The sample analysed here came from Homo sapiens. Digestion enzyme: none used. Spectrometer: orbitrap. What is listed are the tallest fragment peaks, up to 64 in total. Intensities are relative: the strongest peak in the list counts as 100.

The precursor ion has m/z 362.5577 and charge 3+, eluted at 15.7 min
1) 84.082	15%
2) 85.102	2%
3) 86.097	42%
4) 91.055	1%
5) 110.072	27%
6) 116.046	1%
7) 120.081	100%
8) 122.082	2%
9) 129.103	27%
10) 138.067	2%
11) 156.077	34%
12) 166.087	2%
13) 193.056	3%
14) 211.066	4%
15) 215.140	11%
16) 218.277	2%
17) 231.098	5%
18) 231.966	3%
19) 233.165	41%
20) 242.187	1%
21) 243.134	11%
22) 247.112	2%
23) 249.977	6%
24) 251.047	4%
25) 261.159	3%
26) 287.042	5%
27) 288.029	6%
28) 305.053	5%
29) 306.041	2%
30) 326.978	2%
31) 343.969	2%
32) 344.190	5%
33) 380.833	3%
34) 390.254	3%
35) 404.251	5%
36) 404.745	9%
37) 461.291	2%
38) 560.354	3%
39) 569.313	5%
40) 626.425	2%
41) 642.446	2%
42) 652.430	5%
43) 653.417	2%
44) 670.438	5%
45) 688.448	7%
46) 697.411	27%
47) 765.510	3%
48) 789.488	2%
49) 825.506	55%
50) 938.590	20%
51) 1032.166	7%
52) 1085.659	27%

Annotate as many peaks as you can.
- F immonium, 120.081
- y7, 825.506
- L/I immonium, 86.097
- a2, 233.165
- y1, 156.077
- H immonium, 110.072
- y6, 697.411
- precursor, 1085.659
- y8, 938.590
- K-NH3 immonium, 84.082
- y7-NH3++, 404.745
- y7-H2O++, 404.251
- y5, 569.313
- b2, 261.159
- y1-H2O, 138.067
- internal IK, 242.187

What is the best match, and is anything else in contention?
FIKKRVGTH (0.98)

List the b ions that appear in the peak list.
b2.

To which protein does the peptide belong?
Large ribosomal subunit protein eL36 (RPL36, Q9Y3U8), residues 72 to 80.

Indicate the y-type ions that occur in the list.
y1, y5, y6, y7 and y8.